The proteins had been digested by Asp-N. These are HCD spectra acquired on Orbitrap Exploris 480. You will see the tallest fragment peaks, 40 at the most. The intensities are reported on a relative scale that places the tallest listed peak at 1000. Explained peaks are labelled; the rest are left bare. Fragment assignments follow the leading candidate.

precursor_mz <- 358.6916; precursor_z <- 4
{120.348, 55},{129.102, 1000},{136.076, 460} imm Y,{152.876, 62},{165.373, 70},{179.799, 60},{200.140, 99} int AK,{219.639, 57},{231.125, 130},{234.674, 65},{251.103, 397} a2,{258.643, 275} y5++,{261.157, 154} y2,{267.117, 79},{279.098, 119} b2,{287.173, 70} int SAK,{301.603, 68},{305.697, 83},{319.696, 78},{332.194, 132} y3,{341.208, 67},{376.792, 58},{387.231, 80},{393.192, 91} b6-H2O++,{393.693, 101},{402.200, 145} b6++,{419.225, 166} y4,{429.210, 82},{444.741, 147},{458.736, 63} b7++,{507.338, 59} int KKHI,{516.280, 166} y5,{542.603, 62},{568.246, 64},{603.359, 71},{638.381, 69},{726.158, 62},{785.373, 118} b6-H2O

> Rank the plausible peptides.
DYMKKHIPSAKN
Est. probability: 0.99
Alternative assignments: -

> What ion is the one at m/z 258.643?
mz=258.643; ion=y5++; description=the last 5 residues (PSAKN), charge 2+

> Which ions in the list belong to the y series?
y2, y3, y4 and y5.

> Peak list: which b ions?
b2, b6 and b7.

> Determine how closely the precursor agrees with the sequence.
The expected m/z is 358.6908, making the error +2.3 ppm.